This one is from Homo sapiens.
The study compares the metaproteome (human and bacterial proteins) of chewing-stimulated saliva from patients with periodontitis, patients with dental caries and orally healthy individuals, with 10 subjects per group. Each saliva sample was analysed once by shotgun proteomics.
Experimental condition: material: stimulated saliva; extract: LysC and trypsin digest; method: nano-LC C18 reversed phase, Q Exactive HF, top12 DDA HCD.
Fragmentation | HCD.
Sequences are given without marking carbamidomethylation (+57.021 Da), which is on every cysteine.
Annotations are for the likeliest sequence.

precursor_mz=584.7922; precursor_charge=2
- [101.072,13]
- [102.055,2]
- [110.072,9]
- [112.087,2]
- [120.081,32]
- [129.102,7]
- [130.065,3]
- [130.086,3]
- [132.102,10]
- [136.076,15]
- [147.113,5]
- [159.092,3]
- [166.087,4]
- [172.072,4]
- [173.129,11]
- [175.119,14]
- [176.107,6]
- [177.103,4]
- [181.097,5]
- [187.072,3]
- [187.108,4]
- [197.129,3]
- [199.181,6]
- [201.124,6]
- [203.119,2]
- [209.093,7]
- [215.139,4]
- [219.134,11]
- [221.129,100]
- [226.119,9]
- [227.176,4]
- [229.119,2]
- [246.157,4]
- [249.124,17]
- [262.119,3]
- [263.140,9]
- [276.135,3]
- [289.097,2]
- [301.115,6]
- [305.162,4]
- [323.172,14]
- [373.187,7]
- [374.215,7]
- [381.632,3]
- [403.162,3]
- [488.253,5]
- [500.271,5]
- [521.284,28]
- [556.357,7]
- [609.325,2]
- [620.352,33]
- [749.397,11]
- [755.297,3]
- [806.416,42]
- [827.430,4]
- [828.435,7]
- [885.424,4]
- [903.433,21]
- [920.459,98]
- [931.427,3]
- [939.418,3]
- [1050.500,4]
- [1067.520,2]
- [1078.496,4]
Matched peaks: 175.119: y1 +R, 246.157: y2 +A, 374.215: y3 +Q, 521.284: y4 +F, 620.352: y5 +V, 749.397: y6 +Q[Deamidated], 806.416: y7 +G, 920.459: y8 +N, 1067.520: y9 +F, 249.124: b2 +TF, 903.433: y8-NH3, 1050.500: y9-NH3, 403.162: b4-NH3, 221.129: a2, 172.072: NG internal, 187.072: GQ[Deamidated] internal, 201.124: Q[Deamidated]V-CO internal, 229.119: Q[Deamidated]V internal, 262.119: FN internal, 276.135: FQ internal, 301.115: NGQ[Deamidated] internal, 101.072: imm Q, 112.087: imm R-NH3, 120.081: imm F
Peptide matches:
  TFNGQ[Deamidated]VFQAR [99%]
Theoretical neutral mass: 1167.5673 Da; Precursor error: +2.2 ppm; Explained intensity: 67%; From protein: Mucin-5B (MUC5B, Q9HC84); Position in protein: 5198-5207; Neutral mass: 1167.570 Da